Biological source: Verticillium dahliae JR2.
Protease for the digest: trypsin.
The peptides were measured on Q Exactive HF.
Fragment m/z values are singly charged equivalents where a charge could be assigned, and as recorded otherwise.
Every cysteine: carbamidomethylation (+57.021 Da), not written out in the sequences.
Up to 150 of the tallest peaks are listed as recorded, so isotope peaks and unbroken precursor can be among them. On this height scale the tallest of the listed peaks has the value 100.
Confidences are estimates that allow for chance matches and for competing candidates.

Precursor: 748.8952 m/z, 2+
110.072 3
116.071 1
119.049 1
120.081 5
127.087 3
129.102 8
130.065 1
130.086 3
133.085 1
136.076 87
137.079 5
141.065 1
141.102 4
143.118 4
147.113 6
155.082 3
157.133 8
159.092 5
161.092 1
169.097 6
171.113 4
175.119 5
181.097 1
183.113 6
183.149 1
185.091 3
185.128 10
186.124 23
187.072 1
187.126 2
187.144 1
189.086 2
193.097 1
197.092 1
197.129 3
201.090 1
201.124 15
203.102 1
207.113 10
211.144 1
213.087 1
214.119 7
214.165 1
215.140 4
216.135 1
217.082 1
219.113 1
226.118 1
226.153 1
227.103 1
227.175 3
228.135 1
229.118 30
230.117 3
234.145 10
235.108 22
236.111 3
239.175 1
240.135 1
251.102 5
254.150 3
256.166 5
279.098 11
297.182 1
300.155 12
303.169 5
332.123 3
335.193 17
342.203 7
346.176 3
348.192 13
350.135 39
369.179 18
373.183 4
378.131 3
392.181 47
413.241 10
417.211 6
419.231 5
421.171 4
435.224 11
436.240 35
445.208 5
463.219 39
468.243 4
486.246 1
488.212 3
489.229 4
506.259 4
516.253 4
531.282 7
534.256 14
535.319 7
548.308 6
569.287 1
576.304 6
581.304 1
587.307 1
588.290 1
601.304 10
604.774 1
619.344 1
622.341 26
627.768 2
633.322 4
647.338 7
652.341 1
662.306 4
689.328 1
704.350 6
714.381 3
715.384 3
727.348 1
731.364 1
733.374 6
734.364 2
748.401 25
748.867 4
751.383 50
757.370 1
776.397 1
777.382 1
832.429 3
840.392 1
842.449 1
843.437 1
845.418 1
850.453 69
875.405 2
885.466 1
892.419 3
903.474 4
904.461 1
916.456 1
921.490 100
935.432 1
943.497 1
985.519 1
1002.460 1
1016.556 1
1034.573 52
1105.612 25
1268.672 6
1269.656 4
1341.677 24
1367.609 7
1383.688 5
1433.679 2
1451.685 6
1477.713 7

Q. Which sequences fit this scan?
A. LDYALAVESVTTSK
Conf.: 99%
Other candidates: none close

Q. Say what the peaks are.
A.
mz,ion
147.11,y1
234.15,y2
335.19,y3
436.24,y4
622.34,y6
751.38,y7
850.45,y8
921.49,y9
1034.57,y10
1105.61,y11
1268.67,y12
229.12,b2
392.18,b3
463.22,b4
576.30,b5
647.34,b6
129.10,y1-18
130.09,y1-17
216.14,y2-18
733.37,y7-18
734.36,y7-17
903.47,y9-18
904.46,y9-17
1016.56,y10-18
445.21,b4-18
201.12,a2
435.22,a4
548.31,a5
619.34,a6
143.12,int(AV-28)
157.13,int(AL-28)
161.09,int(TS-28)
171.11,int(AV)
185.09,int(TT-18)
185.13,int(AL)
189.09,int(TS)
203.10,int(TT)
207.11,int(YA-28)
217.08,int(ES)
235.11,int(YA)
251.10,int(DY-28)
256.17,int(ALA)
279.10,int(DY)
300.16,int(AVE)
348.19,int(YAL)
350.14,int(DYA)
413.24,int(LAVE)
419.23,int(YALA)
136.08,Y immonium
137.08,Y immonium 13C
236.11,int(YA) 13C